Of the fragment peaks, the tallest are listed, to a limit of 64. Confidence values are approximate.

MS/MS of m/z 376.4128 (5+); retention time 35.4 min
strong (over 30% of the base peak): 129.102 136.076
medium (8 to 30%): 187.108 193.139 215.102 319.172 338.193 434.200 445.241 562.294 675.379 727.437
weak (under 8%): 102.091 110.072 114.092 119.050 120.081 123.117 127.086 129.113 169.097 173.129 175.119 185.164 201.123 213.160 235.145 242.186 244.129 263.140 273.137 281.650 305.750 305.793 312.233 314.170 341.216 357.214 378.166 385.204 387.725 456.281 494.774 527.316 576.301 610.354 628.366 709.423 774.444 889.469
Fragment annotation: y1 175.119, y3 319.172, y4 434.200, y5 562.294, y5^2+ 281.650, y6 675.379, y6^2+ 338.193, y7 774.444, y7^2+ 387.725, y8 889.469, y8^2+ 445.241, y9^2+ 494.774, y10^2+ 576.301, b4 456.281, b5 527.316, b6 628.366, b7 727.437, y5-NH3^2+ 273.137, b6-H2O 610.354, b7-H2O 709.423, int TV-CO 173.129, int VL-CO 185.164, int VD-CO 187.108, int TV 201.123, int VL 213.160, int VD 215.102, int VY-CO 235.145, int LK 242.186, int KD 244.129, int VY 263.140, int VDV 314.170, int KDL 357.214, int YVD 378.166, imm R 129.113, imm Y 136.076
Top hit: VKDLATVYVDVLKDSGR
Match confidence: 98%
Modified residues: none
Calculated mass: 1877.0258 Da
Precursor error: +1.0 ppm
Backbone bonds with an ion: 12 of 16
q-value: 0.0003
Source protein: Apolipoprotein A-I (APOA1, P02647)
Protein's organism: Homo sapiens
Precursor neutral mass: 1877.028 Da

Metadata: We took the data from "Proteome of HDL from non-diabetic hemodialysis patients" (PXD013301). The sample is from Homo sapiens. Experimental condition: material: HDL from plasma; clinical group: healthy control (potential kidney donor). The digestion used trypsin. Recorded on Q Exactive.